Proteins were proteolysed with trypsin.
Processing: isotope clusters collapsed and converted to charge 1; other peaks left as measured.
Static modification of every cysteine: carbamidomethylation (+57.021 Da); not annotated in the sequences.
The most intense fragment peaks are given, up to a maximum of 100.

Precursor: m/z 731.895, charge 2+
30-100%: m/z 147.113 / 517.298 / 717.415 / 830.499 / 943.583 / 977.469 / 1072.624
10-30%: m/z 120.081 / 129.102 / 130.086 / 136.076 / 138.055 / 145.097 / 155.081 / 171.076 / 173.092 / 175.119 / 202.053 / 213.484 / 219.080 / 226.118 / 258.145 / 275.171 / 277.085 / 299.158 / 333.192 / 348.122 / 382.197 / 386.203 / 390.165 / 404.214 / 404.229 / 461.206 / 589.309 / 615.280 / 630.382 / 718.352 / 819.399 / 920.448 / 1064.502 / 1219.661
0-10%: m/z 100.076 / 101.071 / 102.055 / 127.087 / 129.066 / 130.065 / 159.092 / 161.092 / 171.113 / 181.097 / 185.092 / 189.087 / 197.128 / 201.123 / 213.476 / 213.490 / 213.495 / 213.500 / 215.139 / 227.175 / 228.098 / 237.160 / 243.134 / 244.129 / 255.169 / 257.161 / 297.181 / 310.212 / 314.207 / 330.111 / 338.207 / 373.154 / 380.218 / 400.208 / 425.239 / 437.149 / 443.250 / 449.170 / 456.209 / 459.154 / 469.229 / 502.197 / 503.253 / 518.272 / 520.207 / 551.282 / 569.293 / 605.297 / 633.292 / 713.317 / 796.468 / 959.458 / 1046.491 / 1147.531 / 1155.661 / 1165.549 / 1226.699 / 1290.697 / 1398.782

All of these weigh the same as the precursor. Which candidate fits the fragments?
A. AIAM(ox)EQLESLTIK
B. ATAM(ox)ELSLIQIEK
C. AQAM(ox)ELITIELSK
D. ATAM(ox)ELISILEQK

Answer: D
The b and y ion matches total 1 for A, 12 for B, 1 for C and 15 for D.

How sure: 0.99
Matched peaks: 101.071 immonium Q | 102.055 immonium E | 129.102 y1-H2O | 130.086 y1-NH3 | 145.097 a2 | 147.113 y1 | 155.081 b2-H2O | 173.092 b2 | 201.123 int(IS) | 215.139 int(EL-CO) | 219.080 int(AM(ox)) | 226.118 b3-H2O | 227.175 int(LI) | 243.134 int(EL) | 244.129 b3 | 257.161 y2-H2O | 258.145 y2-NH3 | 275.171 y2 | 277.085 int(M(ox)E) | 314.207 int(LIS) | 330.111 int(AM(ox)E-H2O) | 348.122 int(AM(ox)E) | 373.154 b4-H2O | 386.203 y3-H2O | 404.214 y3 | 443.250 int(ELIS) | 449.170 int(TAM(ox)E) | 456.209 b5-CH4SO | 461.206 int(AM(ox)EL) | 502.197 b5-H2O | 503.253 int(M(ox)ELI) | 517.298 y4 | 520.207 b5 | 569.293 b6-CH4SO | 605.297 a6 | 615.280 b6-H2O | 630.382 y5 | 633.292 b6 | 717.415 y6 | 830.499 y7 | 943.583 y8 | 1072.624 y9 | 1155.661 y10-CH4SO | 1219.661 y10 | 1226.699 y11-CH4SO | 1290.697 y11